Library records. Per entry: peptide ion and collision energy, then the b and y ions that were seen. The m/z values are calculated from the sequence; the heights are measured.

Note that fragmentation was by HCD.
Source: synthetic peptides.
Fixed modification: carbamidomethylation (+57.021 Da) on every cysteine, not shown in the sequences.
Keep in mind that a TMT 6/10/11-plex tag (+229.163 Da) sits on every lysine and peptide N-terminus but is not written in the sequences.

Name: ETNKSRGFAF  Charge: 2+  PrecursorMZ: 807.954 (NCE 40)
166.086	12% y1
237.123	11% y2
359.213	100% b1
460.260	34% b2
509.800	9% b5(2+)
521.306	5% y7(2+)
574.303	31% b3
578.327	7% y8(2+)
587.851	42% b6(2+)
597.314	19% y5
616.362	11% b7(2+)
628.851	35% y9(2+)
684.346	27% y6
689.896	28% b8(2+)
725.414	26% b9(2+)
931.561	5% b4
1018.593	10% b5
1041.604	11% y7
1155.647	15% y8
1256.695	36% y9

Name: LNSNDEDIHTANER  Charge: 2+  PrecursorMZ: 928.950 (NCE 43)
175.119	46% y1
304.162	11% y2
343.254	57% b1
418.204	11% y3
457.297	32% b2
489.242	19% y4
544.329	10% b3
590.289	19% y5
634.309	6% b9(2+)
658.372	7% b4
684.833	4% b10(2+)
727.348	19% y6
773.399	35% b5
840.432	74% y7
902.442	11% b6
955.459	9% y8
1017.469	100% b7
1084.502	20% y9
1130.553	20% b8
1267.612	4% b9
1514.647	4% y13

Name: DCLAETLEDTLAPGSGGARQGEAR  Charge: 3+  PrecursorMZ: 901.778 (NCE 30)
175.119	23% y1
246.156	53% y2
345.197	18% b1
505.228	12% b2
560.279	6% y5
571.787	26% y12(2+)
607.305	6% y13(2+)
618.312	11% b3
663.847	6% y14(2+)
714.371	100% y15(2+)
771.885	20% y16(2+)
818.392	21% b5
836.406	5% y17(2+)
892.948	8% y18(2+)
919.439	15% b6
943.472	15% y19(2+)
1032.523	7% b7
1043.512	8% y21(2+)
1100.054	5% y22(2+)
1142.566	14% y12
1161.566	7% b8
1180.069	19% y23(2+)
1229.589	31% b22(2+)
1265.108	13% b23(2+)
1276.593	29% b9
1377.641	6% b10
1561.762	8% b12

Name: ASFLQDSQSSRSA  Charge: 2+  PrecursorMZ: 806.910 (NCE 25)
301.207	26% b1
388.239	8% b2
420.220	4% y4
507.252	4% y5
535.308	11% b3
648.392	15% b4
718.870	31% b11(2+)
722.343	100% y7
762.386	26% b12(2+)
776.450	14% b5
837.370	10% y8
891.477	85% b6
965.428	9% y9
978.509	5% b7
1078.512	7% y10
1106.568	8% b8
1193.600	5% b9
1225.581	8% y11
1312.613	13% y12

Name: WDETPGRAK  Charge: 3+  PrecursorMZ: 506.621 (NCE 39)
302.211	4% y3(2+)
330.721	1% y4(2+)
376.276	32% y1
379.248	27% y5(2+)
416.250	13% b1
429.772	75% y6(2+)
447.313	49% y2
494.293	100% y7(2+)
531.276	87% b2
536.275	16% b7(2+)
551.806	21% y8(2+)
571.793	3% b8(2+)
660.319	61% b3
757.488	7% y5
761.367	29% b4
915.441	3% b6
1102.605	4% y8